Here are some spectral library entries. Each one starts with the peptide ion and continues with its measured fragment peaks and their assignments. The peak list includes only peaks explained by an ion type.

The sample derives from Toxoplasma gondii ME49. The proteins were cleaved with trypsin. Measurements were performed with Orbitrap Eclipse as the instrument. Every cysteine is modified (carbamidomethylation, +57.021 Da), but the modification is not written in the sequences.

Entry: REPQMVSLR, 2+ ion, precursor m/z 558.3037
86.096 26 L/I immonium
102.055 11 E immonium
112.087 9 R-NH3 immonium
157.109 21 y_1-H2O
158.092 15 y_1-NH3
175.118 64 y_1
286.150 23 b_2
358.207 13 y_3-NH3
414.708 12 b_7^2
415.730 12 y_7^2
511.266 13 b_4
549.790 100 p-NH3^2
642.301 17 b_5
713.369 10 a_6
741.369 17 b_6
828.407 22 b_7
830.455 95 y_7
913.495 30 a_8
941.484 26 b_8
959.502 32 y_8
Certainty: 99%

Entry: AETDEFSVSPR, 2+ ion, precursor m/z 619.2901
102.055 28 E immonium
120.080 12 F immonium
173.092 61 a_2
175.119 37 y_1
201.087 52 b_2
217.082 20 TD internal
255.145 27 y_2-NH3
272.173 39 y_2
359.204 42 y_3
458.268 18 y_4
545.305 66 y_5
692.374 82 y_6
821.420 62 y_7
936.443 68 y_8
1037.488 100 y_9
Certainty: 99%

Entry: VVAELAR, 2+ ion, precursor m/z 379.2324
72.081 84 V immonium
84.044 2 E-H2O immonium
86.096 17 L/I immonium
102.055 2 E immonium
112.087 2 R-NH3 immonium
143.118 5 VA-CO internal
158.092 7 y_1-NH3
171.113 3 VA internal
171.149 60 a_2
173.092 4 AE-CO internal
175.119 27 y_1
185.129 3 LA internal
199.144 13 b_2
201.087 12 AE internal
215.140 2 EL-CO internal
229.130 9 y_2-NH3
243.134 2 EL internal
246.157 5 y_2
296.161 1 AEL-H2O internal
300.157 3 VAE internal
314.172 9 AEL internal
342.215 7 y_3-NH3
359.241 17 y_3
385.211 2 AELA internal
470.273 2 y_4-H2O
471.254 1 y_4-NH3
488.284 13 y_4
541.311 1 y_5-H2O
542.293 3 y_5-NH3
559.320 100 y_5
658.388 21 y_6
Certainty: 99%

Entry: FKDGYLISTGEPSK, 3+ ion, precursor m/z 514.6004
120.081 37 F immonium
129.102 21 y_1-H2O
136.076 18 Y immonium
147.112 11 y_1
161.092 6 ST-CO internal
185.093 5 PS internal
189.086 6 ST internal
234.146 7 y_2
276.171 7 b_2
313.188 12 y_3-H2O
331.198 89 y_3
336.120 22 DGY internal
391.198 7 b_3
449.204 20 DGYL internal
517.263 35 y_5
583.289 7 a_5
611.285 17 b_5
618.312 24 y_6
687.334 10 y_7-H2O
696.371 14 a_6
705.343 100 y_7
706.356 9 b_6-H2O
724.368 63 b_6
818.432 13 y_8
Certainty: 99%